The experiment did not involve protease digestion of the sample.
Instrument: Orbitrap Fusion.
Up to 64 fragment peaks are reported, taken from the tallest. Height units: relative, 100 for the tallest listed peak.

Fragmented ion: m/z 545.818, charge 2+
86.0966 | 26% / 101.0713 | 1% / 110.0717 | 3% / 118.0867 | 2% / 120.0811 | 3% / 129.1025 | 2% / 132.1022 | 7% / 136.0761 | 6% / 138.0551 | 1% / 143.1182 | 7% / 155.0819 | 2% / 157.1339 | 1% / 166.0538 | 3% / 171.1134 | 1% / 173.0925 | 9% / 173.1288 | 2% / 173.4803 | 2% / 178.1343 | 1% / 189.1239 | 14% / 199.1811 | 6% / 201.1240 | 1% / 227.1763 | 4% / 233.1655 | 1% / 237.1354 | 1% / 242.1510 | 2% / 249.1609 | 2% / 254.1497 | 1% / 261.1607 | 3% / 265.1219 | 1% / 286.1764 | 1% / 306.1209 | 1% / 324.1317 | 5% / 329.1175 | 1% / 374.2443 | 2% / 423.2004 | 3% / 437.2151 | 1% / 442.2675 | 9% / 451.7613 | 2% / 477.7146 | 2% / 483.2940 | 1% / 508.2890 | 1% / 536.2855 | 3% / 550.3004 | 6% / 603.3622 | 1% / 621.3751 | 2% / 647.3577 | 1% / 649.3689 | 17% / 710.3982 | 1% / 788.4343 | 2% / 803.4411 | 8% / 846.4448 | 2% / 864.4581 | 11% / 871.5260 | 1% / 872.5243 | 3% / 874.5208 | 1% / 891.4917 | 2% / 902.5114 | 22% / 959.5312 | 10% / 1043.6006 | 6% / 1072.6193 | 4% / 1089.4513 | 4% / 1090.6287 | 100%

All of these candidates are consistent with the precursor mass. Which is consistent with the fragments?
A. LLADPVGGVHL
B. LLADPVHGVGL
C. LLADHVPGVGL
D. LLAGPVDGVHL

LLADHVPGVGL, labeled C. A count of matched b and y ions gives 4 for A, 8 for B, 11 for C and 4 for D.

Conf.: almost certain, 99%
Fragment matches: 86.0966 (immonium L/I) | 110.0717 (immonium H) | 132.1022 (y1) | 155.0819 (internal PG) | 171.1134 (y2-H2O) | 189.1239 (y2) | 199.1811 (a2) | 227.1763 (b2) | 237.1354 (internal HV) | 254.1497 (internal VPG) | 324.1317 (internal ADH) | 423.2004 (internal ADHV) | 437.2151 (internal LADH) | 442.2675 (y5) | 451.7613 (b9 2+) | 550.3004 (b5) | 621.3751 (a6) | 649.3689 (b6) | 803.4411 (b8) | 846.4448 (y9-H2O) | 864.4581 (y9) | 874.5208 (a9) | 902.5114 (b9) | 959.5312 (b10) | 1090.6287 (p)